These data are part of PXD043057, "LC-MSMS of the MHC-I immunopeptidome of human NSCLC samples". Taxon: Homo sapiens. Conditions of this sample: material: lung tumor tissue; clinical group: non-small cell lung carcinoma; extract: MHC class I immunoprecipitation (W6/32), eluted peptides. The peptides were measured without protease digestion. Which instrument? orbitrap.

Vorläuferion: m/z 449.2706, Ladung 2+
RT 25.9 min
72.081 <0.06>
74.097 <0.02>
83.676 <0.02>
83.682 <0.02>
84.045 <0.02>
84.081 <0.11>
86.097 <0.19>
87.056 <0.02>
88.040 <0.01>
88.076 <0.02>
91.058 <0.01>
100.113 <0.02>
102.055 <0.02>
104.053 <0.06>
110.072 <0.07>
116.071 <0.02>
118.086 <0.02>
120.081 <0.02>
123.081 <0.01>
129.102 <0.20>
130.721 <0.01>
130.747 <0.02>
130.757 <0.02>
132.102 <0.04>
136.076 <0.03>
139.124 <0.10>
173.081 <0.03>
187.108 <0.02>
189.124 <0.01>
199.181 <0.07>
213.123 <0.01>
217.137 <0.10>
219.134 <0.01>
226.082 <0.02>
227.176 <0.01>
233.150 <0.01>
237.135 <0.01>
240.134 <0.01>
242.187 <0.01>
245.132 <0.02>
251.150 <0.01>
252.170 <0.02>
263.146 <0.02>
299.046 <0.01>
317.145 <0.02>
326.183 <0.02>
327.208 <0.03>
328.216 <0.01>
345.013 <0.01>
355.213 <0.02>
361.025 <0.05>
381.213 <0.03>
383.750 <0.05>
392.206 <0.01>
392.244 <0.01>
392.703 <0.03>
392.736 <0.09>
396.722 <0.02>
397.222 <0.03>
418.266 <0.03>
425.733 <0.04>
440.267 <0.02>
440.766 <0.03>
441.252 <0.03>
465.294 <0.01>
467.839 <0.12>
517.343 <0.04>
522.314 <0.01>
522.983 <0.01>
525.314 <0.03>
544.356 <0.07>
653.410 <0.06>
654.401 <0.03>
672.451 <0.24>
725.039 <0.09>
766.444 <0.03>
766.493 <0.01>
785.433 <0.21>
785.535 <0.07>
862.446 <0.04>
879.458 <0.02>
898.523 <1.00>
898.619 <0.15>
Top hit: MLKKAHGL 0.99
Modified residues: none; Monoisotopic mass: 896.5266 Da; Backbone bonds with an ion: 7 of 7; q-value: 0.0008; From protein: Nuclear mitotic apparatus protein 1 (NUMA1, Q14980); Order not shown by the fragments: none
What each peak is:
| m/z | ion |
|---|---|
| 84.08 | imm(K-NH3) |
| 86.10 | imm(L/I) |
| 104.05 | imm(M) |
| 110.07 | imm(H) |
| 132.10 | y1 |
| 189.12 | y2 |
| 217.14 | a2 |
| 245.13 | b2 |
| 326.18 | y3 |
| 327.21 | y6(2+) |
| 355.21 | b6(2+) |
| 383.75 | y7(2+) |
| 397.22 | y4 |
| 440.27 | p-H2O(2+) |
| 525.31 | y5 |
| 653.41 | y6 |
| 766.44 | b7 |
| 766.49 | y7 |